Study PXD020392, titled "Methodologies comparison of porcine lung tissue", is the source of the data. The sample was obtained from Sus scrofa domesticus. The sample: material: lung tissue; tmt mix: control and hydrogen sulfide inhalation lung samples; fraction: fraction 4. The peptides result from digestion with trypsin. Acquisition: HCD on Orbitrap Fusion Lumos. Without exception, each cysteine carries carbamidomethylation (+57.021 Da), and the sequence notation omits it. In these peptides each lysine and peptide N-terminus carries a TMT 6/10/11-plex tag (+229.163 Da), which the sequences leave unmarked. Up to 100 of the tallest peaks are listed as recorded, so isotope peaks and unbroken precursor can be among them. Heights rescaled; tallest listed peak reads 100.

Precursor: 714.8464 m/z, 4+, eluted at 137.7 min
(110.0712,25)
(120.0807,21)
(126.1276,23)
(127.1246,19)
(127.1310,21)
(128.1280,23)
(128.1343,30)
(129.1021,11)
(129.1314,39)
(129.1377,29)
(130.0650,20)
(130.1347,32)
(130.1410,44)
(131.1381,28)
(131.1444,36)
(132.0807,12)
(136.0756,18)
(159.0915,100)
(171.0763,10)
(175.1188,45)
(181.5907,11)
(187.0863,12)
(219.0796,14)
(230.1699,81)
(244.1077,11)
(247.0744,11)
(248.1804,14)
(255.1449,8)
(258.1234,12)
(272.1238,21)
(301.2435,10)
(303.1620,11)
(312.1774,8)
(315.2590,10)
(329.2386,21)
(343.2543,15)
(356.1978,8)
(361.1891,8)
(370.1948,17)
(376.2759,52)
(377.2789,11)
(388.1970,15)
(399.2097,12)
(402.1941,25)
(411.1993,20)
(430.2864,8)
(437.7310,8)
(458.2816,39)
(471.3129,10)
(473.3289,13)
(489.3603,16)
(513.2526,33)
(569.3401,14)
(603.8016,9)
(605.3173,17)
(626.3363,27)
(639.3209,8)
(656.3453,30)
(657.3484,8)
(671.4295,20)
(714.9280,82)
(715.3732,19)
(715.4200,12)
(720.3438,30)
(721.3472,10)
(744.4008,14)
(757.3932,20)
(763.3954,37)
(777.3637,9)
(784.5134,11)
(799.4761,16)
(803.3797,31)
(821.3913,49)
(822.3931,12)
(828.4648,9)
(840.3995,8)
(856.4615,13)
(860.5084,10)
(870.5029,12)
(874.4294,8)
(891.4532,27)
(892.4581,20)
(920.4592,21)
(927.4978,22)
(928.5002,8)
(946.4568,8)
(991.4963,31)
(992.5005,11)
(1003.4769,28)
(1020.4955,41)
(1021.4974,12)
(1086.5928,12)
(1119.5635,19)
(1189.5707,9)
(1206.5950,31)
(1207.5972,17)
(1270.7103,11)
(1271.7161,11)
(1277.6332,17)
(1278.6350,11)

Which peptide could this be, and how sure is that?
VEM(ox)DTVAWGVDMASVEQHINSHR
Estimated confidence: secure
Alternatives: none close

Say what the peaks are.
110.0712 immonium H | 126.1276 tag reporter | 127.1246 tag reporter | 127.1310 tag reporter | 128.1280 tag reporter | 128.1343 tag reporter | 129.1314 tag reporter | 129.1377 tag reporter | 130.1347 tag reporter | 130.1410 tag reporter | 131.1381 tag reporter | 131.1444 tag reporter | 159.0915 immonium W | 175.1188 y1 | 219.0796 int. DM-CO | 230.1699 tag ion | 244.1077 int. WG | 247.0744 int. DM | 258.1234 int. AW | 272.1238 int. GVD | 301.2435 a1 | 312.1774 y2 | 329.2386 b1 | 399.2097 y3 | 430.2864 a2 | 458.2816 b2 | 513.2526 y4 | 603.8016 y10^2 | 605.3173 b3 | 626.3363 y5 | 639.3209 y11^2 | 656.3453 b4-CH4SO | 657.3484 b4-CH4SO isotope | 720.3438 b4 | 721.3472 b4 isotope | 757.3932 b5-CH4SO | 763.3954 y6 | 803.3797 b5-H2O | 821.3913 b5 | 822.3931 b5 isotope | 840.3995 y15^2 | 856.4615 b6-CH4SO | 874.4294 y7-NH3 | 891.4532 y7 | 892.4581 a6 | 920.4592 b6 | 927.4978 b7-CH4SO | 928.5002 b7-CH4SO isotope | 991.4963 b7 | 992.5005 b7 isotope | 1003.4769 y8-NH3 | 1020.4955 y8 | 1021.4974 y8 isotope | 1119.5635 y9 | 1189.5707 y10-NH3 | 1206.5950 y10 | 1207.5972 y10 isotope | 1277.6332 y11 | 1278.6350 y11 isotope